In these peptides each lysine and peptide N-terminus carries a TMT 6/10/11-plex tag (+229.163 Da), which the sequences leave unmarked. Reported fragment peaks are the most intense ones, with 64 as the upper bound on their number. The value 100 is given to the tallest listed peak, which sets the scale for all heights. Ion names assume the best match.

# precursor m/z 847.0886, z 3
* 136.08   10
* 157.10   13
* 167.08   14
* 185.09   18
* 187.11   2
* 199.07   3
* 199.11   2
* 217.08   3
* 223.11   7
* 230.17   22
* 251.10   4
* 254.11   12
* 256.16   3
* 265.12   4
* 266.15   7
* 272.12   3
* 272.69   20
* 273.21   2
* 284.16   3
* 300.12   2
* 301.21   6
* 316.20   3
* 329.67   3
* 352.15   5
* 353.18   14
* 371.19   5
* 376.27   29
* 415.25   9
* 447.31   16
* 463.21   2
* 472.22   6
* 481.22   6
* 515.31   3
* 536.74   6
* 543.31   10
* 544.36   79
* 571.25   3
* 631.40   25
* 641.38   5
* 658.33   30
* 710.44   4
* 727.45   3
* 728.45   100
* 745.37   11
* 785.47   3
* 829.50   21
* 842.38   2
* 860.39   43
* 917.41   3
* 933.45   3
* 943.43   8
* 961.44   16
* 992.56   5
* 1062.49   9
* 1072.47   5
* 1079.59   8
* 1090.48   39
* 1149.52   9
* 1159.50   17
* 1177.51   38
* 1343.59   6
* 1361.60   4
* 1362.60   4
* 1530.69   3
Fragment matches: 376.27: y(1) +K; 447.31: y(2) +A; 544.36: y(3) +P; 272.69: y(3)++; 631.40: y(4) +S; 316.20: y(4)++; 728.45: y(5) +P; 829.50: y(6) +T; 992.56: y(7) +Y; 1079.59: y(8) +S; 301.21: b(1) +A; 415.25: b(2) +N; 543.31: b(3) +Q; 658.33: b(4) +D; 745.37: b(5) +S; 860.39: b(6) +D; 961.44: b(7) +T; 1090.48: b(8) +E; 1177.51: b(9) +S; 1361.60: b(11) +PS; 710.44: y(5)-H2O; 842.38: b(6)-H2O; 943.43: b(7)-H2O; 1072.47: b(8)-H2O; 1159.50: b(9)-H2O; 1343.59: b(11)-H2O; 273.21: a(1); 515.31: a(3); 933.45: a(7); 1062.49: a(8); 1149.52: a(9); 157.10: int SP-CO; 167.08: int SP-H2O; 185.09: int SP; 187.11: int SV; 199.07: int DT-H2O; 199.11: int TP; 217.08: int DT; 223.11: int SY-CO; 251.10: int SY; 254.11: int SPS-H2O; 265.12: int YT; 266.15: int PSV-H2O; 272.12: int SPS; 284.16: int PSV; 352.15: int SYT; 353.18: int PSPA; 371.19: int SPSV; 136.08: immonium Y; 230.17: intact tag; 1362.60: b(11) M+1
Likeliest peptide: ANQDSDTESPSVSYTPSPAK [confident]
Elemental formula: C102[13C]8H173N25[15N]2O41
Bond coverage: 18 of 19
Residues the ladder does not order: P10-S11

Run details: The sample derives from Drosophila melanogaster. Sample details: run type: fraction series; strain: w1118; material: thorax (skeletal muscle), male; mixed conditions: age 1 week and 8 weeks; fraction: 3. The protein sample was treated with trypsin for digestion. Instrument = Orbitrap Fusion; fragmentation = HCD.